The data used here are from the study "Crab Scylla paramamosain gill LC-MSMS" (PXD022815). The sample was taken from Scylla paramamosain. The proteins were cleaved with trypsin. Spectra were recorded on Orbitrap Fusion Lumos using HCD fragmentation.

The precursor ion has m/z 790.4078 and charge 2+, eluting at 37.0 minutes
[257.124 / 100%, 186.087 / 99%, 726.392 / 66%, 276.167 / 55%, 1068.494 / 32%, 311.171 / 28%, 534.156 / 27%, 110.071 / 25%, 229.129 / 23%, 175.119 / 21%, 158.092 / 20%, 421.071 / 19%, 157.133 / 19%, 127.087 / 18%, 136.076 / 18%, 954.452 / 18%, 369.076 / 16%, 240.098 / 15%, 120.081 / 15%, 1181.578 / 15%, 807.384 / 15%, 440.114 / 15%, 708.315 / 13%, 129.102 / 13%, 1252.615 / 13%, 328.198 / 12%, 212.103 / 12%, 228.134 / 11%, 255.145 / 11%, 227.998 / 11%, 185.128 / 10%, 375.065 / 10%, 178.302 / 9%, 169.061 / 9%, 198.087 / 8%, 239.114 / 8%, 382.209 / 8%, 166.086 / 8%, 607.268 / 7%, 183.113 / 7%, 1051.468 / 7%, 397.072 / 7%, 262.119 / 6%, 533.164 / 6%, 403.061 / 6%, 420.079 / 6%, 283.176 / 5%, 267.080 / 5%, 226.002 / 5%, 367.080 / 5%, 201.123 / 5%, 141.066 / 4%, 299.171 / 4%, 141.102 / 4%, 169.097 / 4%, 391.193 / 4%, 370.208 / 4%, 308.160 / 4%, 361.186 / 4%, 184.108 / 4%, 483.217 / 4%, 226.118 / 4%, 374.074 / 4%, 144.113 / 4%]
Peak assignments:
ion	m/z
y1 +R	175.119
y2 +T	276.167
y3 +D	391.193
y5 +SE	607.268
y6 +T	708.315
y7 +V	807.384
y8 +F	954.452
y9 +N	1068.494
y10 +I	1181.578
y11 +A	1252.615
b2 +K[Carbamyl]G	229.129
b3 +V	328.198
y1-NH3	158.092
y9-NH3	1051.468
b2-NH3	212.103
b3-NH3	311.171
b4-NH3	382.209
a1	144.113
int(GVA)	228.134
int(AIN)	299.171
int(NFV)	361.186
F immonium	120.081
Proposed peptides: {"K[Carbamyl]GVAINFVTSEDTR": "75%", "[Carbamyl]-KGVAINFVTSEDTR": "5%"}
The peaks do not settle the modification site.